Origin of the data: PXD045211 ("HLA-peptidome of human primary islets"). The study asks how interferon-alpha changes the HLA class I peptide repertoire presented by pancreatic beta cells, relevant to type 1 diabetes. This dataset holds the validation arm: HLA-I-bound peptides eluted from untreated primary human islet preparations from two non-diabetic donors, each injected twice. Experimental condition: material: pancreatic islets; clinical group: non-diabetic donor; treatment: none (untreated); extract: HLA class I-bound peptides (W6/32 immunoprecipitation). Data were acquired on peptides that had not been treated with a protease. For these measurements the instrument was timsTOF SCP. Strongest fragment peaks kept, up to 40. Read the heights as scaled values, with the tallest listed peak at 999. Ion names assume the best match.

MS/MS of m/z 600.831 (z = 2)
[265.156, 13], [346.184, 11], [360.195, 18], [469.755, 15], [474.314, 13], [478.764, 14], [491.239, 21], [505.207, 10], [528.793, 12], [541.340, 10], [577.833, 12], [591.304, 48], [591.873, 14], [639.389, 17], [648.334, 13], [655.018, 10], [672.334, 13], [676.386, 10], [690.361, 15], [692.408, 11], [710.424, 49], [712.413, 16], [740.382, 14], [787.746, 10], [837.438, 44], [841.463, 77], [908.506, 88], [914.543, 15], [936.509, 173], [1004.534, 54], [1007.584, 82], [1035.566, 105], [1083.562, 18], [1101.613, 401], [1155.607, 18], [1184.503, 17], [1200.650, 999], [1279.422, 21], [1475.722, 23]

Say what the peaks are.
1200.650 precursor
1101.613 y9
936.509 b8
1035.566 b9
908.506 a8
1007.584 a9
841.463 y7
1004.534 y8
710.424 y6
591.304 internal-PYMAK
837.438 b7
491.239 b4
360.195 b3
639.389 y5
690.361 b6
474.314 internal-KFVV
265.156 y2

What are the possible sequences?
VPYMAKFVVF
Conf.: very strong, 99%

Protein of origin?
Ankyrin-2 (ANK2, Q01484), residues 1324 to 1333; number of other genes with the same peptide: 1.

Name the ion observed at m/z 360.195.
m/z 360.195 represents b3, namely the first 3 residues (VPY), charge 1+.

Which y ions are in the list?
y2, y5, y6, y7, y8 and y9.

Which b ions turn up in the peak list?
b3, b4, b6, b7, b8 and b9.